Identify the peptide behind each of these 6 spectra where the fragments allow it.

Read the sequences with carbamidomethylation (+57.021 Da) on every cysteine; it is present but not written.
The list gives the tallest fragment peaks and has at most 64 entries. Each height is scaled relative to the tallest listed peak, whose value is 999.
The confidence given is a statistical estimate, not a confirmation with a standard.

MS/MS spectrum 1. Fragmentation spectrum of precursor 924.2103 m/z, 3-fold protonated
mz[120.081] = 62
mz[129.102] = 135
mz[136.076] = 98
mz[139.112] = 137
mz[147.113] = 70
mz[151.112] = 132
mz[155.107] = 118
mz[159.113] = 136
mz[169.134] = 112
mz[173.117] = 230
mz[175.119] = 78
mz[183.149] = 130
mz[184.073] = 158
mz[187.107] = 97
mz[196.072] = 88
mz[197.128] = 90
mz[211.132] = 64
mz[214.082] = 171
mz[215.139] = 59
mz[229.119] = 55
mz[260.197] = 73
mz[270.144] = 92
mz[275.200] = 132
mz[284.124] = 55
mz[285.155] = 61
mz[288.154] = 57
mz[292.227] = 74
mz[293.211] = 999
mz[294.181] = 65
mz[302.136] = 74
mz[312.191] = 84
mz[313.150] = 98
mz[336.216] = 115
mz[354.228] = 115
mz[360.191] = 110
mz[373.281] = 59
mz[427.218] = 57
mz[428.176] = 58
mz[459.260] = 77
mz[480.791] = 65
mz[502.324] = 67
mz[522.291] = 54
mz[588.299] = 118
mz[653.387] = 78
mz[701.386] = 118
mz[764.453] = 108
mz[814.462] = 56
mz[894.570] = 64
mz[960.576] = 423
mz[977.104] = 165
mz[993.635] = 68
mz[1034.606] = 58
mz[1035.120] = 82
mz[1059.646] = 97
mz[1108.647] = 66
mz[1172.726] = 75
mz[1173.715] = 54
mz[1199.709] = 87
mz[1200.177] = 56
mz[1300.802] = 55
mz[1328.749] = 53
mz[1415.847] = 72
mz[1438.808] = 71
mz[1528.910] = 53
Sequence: GSSVDPITLLDKLVPVYVELLKQLK at M+3, probability 0.40 or GSSVDPITLLDKLVPVYVELLKQ(deam)LK at M+2, probability 0.20
Explained peaks, taking the likeliest candidate:
147.113	y1
260.197	y2
1438.808	b14
129.102	y1-H2O
214.082	b3-H2O
313.150	b4-H2O
428.176	b5-H2O
136.076	imm(Y)

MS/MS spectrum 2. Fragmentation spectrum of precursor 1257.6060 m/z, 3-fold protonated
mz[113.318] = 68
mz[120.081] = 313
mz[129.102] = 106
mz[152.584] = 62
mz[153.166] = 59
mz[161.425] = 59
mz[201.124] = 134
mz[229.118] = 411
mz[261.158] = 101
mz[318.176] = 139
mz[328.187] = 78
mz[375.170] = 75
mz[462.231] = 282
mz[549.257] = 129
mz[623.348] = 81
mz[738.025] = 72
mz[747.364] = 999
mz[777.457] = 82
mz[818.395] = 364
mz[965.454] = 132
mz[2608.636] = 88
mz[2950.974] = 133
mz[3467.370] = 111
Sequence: DLVETGDEVTKIEGVFSGTMSFLFNSFAPTSGSGGGK at M+2, probability 0.85
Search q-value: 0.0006; Order not fixed by the main ion series: D1-L2, E4-S26, P29-T30, G32-S33, G35-K37
Explained peaks:
261.158	y3
318.176	y4
462.231	y6
549.257	y7
747.364	y9
818.395	y10
965.454	y11
229.118	b2
328.187	b3
129.102	y1-H2O
201.124	a2
120.081	imm(F)

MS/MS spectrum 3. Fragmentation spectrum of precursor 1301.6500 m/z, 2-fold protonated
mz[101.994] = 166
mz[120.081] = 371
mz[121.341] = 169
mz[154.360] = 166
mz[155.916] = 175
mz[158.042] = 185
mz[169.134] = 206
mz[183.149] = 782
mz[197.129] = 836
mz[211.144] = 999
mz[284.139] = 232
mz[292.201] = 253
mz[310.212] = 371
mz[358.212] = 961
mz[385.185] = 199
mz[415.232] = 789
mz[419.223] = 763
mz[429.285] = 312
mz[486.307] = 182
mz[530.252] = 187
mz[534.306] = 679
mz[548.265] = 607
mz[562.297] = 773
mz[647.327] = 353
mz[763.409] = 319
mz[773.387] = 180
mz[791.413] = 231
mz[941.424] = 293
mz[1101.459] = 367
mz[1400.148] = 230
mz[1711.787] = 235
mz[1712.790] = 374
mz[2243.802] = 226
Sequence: VPLFGFTGAPWTLLCYMVEGGGTK at M+1, probability 0.90
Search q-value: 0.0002; Order not fixed by the main ion series: V1-P2, F4-A9, P10-L14, Y16-M17, G20-K24
Explained peaks:
419.223	y5
548.265	y6
647.327	y7
941.424	y9
1101.459	y10
1711.787	y15
197.129	b2
310.212	b3
530.252	y6-H2O
292.201	b3-H2O
169.134	a2
358.212	internal PLF
385.185	internal PWT
415.232	internal PLFG
562.297	internal PLFGF
120.081	imm(F)
1712.790	y15 13C

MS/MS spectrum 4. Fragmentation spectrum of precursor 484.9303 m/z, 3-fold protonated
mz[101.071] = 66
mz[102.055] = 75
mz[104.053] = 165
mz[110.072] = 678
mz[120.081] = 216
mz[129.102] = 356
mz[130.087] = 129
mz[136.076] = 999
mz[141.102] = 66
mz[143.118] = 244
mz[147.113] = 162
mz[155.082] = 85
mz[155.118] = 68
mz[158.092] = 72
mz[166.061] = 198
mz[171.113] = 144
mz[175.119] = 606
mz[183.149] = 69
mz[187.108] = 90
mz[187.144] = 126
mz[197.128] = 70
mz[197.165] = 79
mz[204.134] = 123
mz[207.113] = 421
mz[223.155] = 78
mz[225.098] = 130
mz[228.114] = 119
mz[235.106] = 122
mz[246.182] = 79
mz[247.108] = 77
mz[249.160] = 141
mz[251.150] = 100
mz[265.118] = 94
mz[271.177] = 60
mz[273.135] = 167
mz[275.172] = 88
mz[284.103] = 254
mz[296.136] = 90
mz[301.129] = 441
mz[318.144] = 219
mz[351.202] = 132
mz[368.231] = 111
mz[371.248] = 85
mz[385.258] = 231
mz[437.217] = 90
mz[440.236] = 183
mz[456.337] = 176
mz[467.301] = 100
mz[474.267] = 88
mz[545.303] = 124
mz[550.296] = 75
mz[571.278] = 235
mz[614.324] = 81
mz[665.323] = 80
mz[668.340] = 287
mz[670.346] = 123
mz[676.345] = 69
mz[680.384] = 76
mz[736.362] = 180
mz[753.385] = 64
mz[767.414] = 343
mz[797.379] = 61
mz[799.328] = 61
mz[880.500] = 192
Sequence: IYASHLSASHPLR at M+1, probability 0.75 or QLKDQGLVMAGHR, probability 0.05
Explained peaks, taking the likeliest candidate:
175.119	y1
385.258	y3
680.384	y6
767.414	y7
880.500	y8
158.092	y1-NH3
271.177	y2-NH3
368.231	y3-NH3
249.160	a2
296.136	internal ASH
110.072	imm(H)
136.076	imm(Y)

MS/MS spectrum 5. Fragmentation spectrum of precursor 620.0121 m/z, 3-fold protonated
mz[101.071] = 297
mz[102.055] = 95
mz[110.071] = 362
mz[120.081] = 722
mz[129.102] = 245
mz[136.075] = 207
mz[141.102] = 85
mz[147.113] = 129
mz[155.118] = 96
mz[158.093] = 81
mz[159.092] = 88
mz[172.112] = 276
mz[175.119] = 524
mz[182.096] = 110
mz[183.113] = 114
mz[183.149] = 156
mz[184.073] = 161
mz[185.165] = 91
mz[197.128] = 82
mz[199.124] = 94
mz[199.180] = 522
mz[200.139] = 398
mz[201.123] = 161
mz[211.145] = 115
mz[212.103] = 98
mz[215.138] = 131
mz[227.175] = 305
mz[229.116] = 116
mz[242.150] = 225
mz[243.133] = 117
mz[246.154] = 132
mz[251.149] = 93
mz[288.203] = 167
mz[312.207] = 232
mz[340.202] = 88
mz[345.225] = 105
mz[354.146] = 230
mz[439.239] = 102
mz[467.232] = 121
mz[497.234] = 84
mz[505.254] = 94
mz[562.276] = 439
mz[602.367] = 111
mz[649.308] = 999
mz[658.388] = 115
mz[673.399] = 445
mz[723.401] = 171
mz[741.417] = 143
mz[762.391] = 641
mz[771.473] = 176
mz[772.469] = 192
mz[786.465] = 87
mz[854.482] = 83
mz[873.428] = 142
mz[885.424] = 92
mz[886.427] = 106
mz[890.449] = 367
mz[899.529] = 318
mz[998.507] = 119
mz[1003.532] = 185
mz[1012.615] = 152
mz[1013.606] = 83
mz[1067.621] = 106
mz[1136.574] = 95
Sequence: ILEGVQTLLQLSGCVAR at M+1, probability 0.99
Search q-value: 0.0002; Order not fixed by the main ion series: E3-T7
Explained peaks:
175.119	y1
246.154	y2
345.225	y3
505.254	y4
562.276	y5
649.308	y6
762.391	y7
890.449	y8
1003.532	y9
227.175	b2
741.417	b7
158.093	y1-NH3
873.428	y8-NH3
723.401	b7-H2O
199.180	a2
101.071	imm(Q)
102.055	imm(E)

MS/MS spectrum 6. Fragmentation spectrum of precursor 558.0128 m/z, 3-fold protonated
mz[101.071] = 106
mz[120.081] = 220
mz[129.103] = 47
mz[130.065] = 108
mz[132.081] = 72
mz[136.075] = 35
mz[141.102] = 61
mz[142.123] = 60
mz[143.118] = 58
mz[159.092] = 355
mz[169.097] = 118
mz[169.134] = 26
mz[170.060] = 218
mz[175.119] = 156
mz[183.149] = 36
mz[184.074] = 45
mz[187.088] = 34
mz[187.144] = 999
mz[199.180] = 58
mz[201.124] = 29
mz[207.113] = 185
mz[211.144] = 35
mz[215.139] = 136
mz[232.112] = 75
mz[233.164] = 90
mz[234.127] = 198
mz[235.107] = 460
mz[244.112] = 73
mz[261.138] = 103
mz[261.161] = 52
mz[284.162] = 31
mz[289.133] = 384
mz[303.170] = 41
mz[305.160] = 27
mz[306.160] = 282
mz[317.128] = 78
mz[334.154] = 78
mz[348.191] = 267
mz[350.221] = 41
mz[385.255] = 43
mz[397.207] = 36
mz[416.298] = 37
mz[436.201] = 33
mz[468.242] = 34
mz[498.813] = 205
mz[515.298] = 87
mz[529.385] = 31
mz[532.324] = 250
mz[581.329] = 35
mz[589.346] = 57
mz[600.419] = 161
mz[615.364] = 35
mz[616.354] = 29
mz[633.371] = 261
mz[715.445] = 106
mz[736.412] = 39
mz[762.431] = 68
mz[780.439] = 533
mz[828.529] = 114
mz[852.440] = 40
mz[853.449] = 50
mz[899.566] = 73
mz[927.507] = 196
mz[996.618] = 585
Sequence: TISFLIPAIDAIIKR at M+1, probability 0.99
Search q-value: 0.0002; Order not fixed by the main ion series: T1-I2, S3-I6, I13-K14
Explained peaks:
175.119	y1
416.298	y3
529.385	y4
600.419	y5
715.445	y6
828.529	y7
899.566	y8
996.618	y9
498.813	y9²⁺
215.139	b2
284.162	b3-H2O
187.144	a2
348.191	internal ISF
397.207	internal PAID
468.242	internal PAIDA
581.329	internal PAIDAI
120.081	imm(F)

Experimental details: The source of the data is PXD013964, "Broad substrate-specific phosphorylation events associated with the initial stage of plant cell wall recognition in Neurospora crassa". The biological source of the sample is Neurospora crassa. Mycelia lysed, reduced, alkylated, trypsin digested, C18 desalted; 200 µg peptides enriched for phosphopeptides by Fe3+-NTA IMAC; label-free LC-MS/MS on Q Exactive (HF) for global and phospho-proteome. Sample details: strain: FGSC 2489; genotype: wild type; medium: Vogel's salts, pre-grown on 2% sucrose; treatment: glucomannodextrins; dose: 2 mM; time: 2 minute. Digestion was done with trypsin.